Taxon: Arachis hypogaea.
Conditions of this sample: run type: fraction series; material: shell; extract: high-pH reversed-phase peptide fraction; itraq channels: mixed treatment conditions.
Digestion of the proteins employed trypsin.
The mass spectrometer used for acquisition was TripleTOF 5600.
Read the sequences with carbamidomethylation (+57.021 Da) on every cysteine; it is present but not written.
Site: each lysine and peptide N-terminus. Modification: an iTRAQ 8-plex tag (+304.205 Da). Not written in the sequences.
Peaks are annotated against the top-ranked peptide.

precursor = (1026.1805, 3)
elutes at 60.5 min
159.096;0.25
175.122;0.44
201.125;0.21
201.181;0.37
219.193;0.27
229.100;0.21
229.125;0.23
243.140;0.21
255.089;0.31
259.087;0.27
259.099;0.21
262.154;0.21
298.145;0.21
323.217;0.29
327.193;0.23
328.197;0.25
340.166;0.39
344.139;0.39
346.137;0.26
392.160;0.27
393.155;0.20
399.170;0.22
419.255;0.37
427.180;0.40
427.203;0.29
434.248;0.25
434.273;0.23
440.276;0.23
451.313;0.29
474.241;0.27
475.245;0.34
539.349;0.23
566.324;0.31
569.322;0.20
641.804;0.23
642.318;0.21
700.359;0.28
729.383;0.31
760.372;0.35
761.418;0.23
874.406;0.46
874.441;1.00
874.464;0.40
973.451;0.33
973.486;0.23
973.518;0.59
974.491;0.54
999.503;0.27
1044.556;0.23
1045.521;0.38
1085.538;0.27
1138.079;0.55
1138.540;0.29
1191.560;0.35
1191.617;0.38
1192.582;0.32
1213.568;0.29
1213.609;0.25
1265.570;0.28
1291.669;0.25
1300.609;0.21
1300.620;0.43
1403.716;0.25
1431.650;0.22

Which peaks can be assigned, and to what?
175.12  y1
262.15  y2
973.49  y8
1191.56  y10
1403.72  y12
434.25  b1
760.37  b3
874.44  b4
1085.54  b6
1213.57  b7
1300.61  b8
1431.65  b9
569.32  a2
427.18  int(PAEE)

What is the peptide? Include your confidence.
EYYNPNQSMLELVFAPAEEWVSR
Confidence: secure, 99%

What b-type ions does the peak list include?
b1, b3, b4, b6, b7, b8 and b9.

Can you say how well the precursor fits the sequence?
Theoretical m/z = 1026.1724, thus error = +7.9 ppm.

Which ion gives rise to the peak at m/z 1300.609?
m/z 1300.609 represents b8, namely the first 8 residues (EYYNPNQS), charge 1+.